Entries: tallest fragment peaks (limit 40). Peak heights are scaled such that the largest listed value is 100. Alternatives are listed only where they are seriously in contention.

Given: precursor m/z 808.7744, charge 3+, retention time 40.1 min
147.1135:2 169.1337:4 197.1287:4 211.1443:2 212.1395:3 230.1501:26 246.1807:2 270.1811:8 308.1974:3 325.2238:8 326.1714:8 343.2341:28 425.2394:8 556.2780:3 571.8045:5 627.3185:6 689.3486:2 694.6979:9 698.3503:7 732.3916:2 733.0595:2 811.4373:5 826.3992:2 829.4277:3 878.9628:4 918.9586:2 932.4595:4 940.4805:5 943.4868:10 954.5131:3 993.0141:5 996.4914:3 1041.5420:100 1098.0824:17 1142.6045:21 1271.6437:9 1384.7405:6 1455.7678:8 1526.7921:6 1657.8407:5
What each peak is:
ion	m/z
y(1)+	147.1135
y(2)+	246.1807
y(6)+	689.3486
y(8)+	932.4595
y(10)+	1142.6045
y(10)++	571.8045
y(11)+	1271.6437
y(12)+	1384.7405
y(13)+	1455.7678
y(14)+	1526.7921
y(15)+	1657.8407
y(15)++	829.4277
y(16)++	878.9628
y(17)++	943.4868
y(18)++	993.0141
y(19)++	1041.5420
y(19)+++	694.6979
y(20)++	1098.0824
y(20)+++	732.3916
b(2)+	230.1501
b(3)+	343.2341
b(5)++	270.1811
y(11)-H2O++	627.3185
b(2)-H2O+	212.1395
b(3)-H2O+	325.2238
internal PV-CO	169.1337
internal PV	197.1287
internal IP	211.1443
internal PVE	326.1714
internal PVEV	425.2394
internal PVEVM	556.2780
Candidate sequences:
* TKIPVEVMAALEPIKDNEEAVK - 99%
Molecular formula: C107H182N26O35S | Mass error: +1.3 ppm | Explained intensity: 91% | Bonds covered: 15 of 21 | Neutral mass: 2423.301 Da | Order taken from the database: T1-K2, P13-I14, K15-D16, N17-A20

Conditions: The sample is from Arabidopsis thaliana. PSB-D Arabidopsis cell suspension cultures expressing AtEH1-linker-TurboID; biotinylated proteins streptavidin-enriched and digested; LC-MS/MS on Q Exactive; Mascot search; enrichment scored against unrelated-bait TurboID datasets. Experimental condition: strain: PSB-D; material: cell suspension culture. Digestion: trypsin. The instrument in this experiment was Q Exactive.